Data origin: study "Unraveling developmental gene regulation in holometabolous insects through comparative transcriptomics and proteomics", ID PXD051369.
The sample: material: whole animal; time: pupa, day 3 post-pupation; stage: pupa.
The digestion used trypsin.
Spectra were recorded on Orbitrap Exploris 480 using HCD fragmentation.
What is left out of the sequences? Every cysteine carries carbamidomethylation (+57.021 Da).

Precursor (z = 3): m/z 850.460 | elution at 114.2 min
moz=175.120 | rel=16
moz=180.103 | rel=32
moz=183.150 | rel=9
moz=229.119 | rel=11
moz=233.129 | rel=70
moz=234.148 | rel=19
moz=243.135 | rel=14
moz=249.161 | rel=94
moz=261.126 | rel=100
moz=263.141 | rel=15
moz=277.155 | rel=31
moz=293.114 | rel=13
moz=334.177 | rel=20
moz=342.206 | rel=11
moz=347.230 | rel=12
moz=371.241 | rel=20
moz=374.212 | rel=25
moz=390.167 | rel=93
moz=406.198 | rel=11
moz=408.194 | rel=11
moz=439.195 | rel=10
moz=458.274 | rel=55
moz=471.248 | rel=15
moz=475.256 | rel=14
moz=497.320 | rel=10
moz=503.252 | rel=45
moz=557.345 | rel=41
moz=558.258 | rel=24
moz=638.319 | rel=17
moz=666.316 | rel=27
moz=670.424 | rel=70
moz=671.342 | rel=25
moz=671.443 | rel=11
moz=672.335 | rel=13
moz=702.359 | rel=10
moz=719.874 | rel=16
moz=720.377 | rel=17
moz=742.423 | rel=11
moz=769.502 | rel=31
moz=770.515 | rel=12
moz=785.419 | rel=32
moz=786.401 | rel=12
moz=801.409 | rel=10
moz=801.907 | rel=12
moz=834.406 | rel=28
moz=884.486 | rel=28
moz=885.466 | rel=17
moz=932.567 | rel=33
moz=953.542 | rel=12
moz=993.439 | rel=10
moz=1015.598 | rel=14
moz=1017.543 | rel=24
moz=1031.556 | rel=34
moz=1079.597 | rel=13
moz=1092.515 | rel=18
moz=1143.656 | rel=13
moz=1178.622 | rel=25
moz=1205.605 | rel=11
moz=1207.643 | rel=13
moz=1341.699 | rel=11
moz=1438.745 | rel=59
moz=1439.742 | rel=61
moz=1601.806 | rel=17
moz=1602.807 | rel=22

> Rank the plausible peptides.
LM(ox)LPLGTIGGLEMQM(ox)YVIVSPVR (confidence 0.99)

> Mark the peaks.
175.120 y1, 233.129 a2, 261.126 b2, 371.241 y3, 374.212 b3, 458.274 y4, 557.345 y5, 670.424 y6, 742.423 b7, 769.502 y7, 932.567 y8, 1015.598 y9-64, 1031.556 y19-17^2, 1079.597 y9, 1143.656 y10-64, 1207.643 y10